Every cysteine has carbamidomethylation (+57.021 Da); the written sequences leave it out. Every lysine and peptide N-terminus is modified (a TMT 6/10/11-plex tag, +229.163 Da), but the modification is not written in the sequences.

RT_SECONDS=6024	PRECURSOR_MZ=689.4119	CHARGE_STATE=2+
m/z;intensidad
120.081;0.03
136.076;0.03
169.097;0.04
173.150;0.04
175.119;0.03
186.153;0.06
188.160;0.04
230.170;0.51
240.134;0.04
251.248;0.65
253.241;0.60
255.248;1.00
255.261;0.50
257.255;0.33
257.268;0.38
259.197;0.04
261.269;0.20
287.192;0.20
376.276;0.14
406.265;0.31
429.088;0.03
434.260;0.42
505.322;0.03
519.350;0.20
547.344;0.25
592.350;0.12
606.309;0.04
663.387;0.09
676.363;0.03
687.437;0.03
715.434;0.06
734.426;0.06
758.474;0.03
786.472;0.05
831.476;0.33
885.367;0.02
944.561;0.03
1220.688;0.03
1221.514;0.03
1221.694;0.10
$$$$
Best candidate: GFLPAASEK
Certainty: 0.99
Other possibilities: none
Molecular formula: C58[13C]8H106N12[15N]2O17
Calculated monoisotopic mass: 1376.8069 Da
Precursor mass error: +1.7 ppm
Matched intensity: 42%
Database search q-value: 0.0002
Order not fixed by the main ion series: none
Identified fragments:
  376.276 y1
  505.322 y2
  592.350 y3
  663.387 y4
  734.426 y5
  831.476 y6
  944.561 y7
  287.192 b1
  434.260 b2
  547.344 b3
  715.434 b5
  786.472 b6
  259.197 a1
  406.265 a2
  519.350 a3
  687.437 a5
  758.474 a6
  240.134 int(PAA)
  120.081 immonium F
  230.170 tag ion

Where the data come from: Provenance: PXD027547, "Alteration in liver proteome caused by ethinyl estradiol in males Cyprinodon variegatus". Species sampled: Cyprinodon variegatus. Sample conditions: run type: fraction series; material: liver; sex: male; TMT mix: 5 ethinyl estradiol 100 ng/L pools and 5 solvent control (DMSO) pools; time: 7 days exposure. Digestion of the proteins employed trypsin. The measurements were made on LTQ Orbitrap Elite.